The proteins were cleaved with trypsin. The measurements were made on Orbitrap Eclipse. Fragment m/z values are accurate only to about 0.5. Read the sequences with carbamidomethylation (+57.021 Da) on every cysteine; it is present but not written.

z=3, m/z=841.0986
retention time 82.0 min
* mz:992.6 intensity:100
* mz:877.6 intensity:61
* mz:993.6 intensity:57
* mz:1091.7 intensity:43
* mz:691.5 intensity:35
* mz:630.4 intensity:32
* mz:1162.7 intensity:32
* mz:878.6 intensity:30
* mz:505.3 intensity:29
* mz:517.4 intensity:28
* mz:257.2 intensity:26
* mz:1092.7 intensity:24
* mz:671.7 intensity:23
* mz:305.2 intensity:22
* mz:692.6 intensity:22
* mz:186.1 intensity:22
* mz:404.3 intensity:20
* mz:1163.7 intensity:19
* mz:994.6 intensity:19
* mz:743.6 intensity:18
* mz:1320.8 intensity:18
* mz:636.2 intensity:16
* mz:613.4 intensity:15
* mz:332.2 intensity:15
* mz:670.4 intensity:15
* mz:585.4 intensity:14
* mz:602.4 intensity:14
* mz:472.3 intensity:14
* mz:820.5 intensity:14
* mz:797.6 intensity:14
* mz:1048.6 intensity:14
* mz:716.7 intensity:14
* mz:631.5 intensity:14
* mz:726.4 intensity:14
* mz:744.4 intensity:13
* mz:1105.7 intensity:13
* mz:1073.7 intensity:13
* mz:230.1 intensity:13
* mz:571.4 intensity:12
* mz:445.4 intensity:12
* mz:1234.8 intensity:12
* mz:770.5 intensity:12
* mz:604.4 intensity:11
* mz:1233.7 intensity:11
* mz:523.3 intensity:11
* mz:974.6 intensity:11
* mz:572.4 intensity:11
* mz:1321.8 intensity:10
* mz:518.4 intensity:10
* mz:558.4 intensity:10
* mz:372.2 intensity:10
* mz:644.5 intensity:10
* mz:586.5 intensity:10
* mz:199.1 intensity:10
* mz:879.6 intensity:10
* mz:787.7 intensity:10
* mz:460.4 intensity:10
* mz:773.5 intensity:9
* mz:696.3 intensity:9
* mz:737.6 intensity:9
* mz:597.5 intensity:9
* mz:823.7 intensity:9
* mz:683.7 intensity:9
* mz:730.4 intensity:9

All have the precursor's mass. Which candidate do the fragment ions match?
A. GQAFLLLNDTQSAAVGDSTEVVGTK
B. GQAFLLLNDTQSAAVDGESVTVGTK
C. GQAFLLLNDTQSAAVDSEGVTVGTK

The answer is GQAFLLLNDTQSAAVDGESVTVGTK, option B. Compare the matched b and y ions: 14 for A, 18 for B and 16 for C.

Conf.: secure, 99%
Assigned peaks:
y3	305.2
y5	505.3
y6	604.4
y7	691.5
y8	820.5
y9	877.6
y10	992.6
y11	1091.7
y12	1162.7
y13	1233.7
y14	1320.8
b2	186.1
b3	257.2
b5	517.4
b6	630.4
b7	743.6
b10	1073.7
b6-NH3	613.4
b12-H2O++	636.2
y4 or b4	404.3
b5 13C	518.4
b6 13C	631.5
y9 13C	878.6
y10 13C	993.6
y11 13C	1092.7
y12 13C	1163.7
y14 13C	1321.8